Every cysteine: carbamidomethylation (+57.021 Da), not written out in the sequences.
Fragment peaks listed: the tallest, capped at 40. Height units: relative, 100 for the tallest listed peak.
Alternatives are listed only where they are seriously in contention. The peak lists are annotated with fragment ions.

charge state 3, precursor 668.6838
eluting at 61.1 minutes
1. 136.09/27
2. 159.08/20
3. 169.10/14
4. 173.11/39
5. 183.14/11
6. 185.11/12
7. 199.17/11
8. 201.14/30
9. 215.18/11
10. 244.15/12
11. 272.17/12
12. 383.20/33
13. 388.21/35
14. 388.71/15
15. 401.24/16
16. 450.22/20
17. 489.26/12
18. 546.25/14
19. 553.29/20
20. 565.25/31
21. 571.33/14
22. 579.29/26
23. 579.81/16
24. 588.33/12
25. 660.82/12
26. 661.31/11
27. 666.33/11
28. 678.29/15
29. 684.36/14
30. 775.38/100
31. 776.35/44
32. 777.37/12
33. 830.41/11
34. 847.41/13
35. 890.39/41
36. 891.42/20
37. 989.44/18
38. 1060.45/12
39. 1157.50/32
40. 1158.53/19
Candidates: no reliable match

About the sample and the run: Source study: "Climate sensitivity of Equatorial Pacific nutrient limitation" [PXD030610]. Experimental condition: organism: marine plankton community; material: filtered near-surface seawater particles. Protease for the digest: trypsin. Instrument = Orbitrap Fusion. Fragment m/z values are accurate only to about 0.5.